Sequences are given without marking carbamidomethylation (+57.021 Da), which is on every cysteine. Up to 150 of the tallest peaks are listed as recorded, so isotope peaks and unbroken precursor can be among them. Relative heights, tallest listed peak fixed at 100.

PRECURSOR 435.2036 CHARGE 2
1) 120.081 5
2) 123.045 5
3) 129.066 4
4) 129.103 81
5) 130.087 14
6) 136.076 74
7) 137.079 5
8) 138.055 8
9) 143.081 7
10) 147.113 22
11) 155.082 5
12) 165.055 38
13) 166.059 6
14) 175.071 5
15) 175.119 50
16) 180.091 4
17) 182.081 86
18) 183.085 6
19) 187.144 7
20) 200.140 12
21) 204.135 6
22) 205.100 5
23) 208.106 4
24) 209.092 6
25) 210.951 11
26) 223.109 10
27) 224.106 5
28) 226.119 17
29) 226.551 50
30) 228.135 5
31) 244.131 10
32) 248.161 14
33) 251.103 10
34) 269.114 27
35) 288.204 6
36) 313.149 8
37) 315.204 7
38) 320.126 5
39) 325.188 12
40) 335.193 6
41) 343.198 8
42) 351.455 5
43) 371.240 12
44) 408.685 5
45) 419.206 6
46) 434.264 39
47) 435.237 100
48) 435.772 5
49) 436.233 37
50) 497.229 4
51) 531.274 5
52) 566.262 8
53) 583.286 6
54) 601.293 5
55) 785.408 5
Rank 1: DKVNGSSY 90%
PTMs: none; Monoisotopic mass: 868.3927 Da; Explained intensity: 30%; Backbone bonds with an ion: 4 of 7; Order not fixed by the main ion series: D1-K2, N4-S6
Interpreted peaks: y1 182.08 | y2 269.11 | b2 244.13 | b3 343.20 | b6 601.29 | y2-18 251.10 | b2-18 226.12 | b3-18 325.19 | b6-18 583.29 | a3 315.20 | imm(Y) 136.08 | imm(Y) 13C 137.08 | y1 13C 183.09

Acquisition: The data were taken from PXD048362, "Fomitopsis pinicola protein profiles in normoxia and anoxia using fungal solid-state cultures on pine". Source organism: Fomitopsis pinicola. The peptides come from proteins digested with trypsin. For these measurements the instrument was Orbitrap Exploris 480.